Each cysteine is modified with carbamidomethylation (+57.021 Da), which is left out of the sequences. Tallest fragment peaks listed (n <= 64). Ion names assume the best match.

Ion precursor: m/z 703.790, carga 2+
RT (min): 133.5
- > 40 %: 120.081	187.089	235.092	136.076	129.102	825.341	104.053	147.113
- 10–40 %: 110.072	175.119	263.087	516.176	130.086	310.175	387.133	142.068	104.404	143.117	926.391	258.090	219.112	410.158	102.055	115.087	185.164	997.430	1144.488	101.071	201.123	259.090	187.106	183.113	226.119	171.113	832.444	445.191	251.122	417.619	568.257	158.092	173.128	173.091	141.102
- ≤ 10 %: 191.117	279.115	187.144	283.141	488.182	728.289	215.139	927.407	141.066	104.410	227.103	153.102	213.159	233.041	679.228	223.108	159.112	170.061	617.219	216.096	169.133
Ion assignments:
y1	147.113
y2	310.175
y4	568.257
y5	728.289
y6	825.341
y7	926.391
y8	997.430
y9	1144.488
b2	263.087
b3	410.158
y1-H2O	129.102
y1-NH3	130.086
a2	235.092
internal AT	173.091
internal FA-CO	191.117
internal FA	219.112
internal MF-CO	251.122
internal PC	258.090
internal EE	259.090
internal MF	279.115
internal PCE	387.133
internal TPCE	488.182
internal PCEE	516.176
Imm-E	102.055
Imm-M	104.053
Imm-F	120.081
Imm-Y	136.076
Top candidate: MMFATPCEEYK (confident, 99%)
Formula: C61H91N13O19S3
Share of listed intensity explained: 60%
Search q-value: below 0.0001
Residues the ladder does not order: none

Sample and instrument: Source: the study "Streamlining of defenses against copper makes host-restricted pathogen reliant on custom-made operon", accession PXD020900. This one is from Bordetella bronchiseptica. Proteins were digested with trypsin. The experiment used Q Exactive as its mass spectrometer.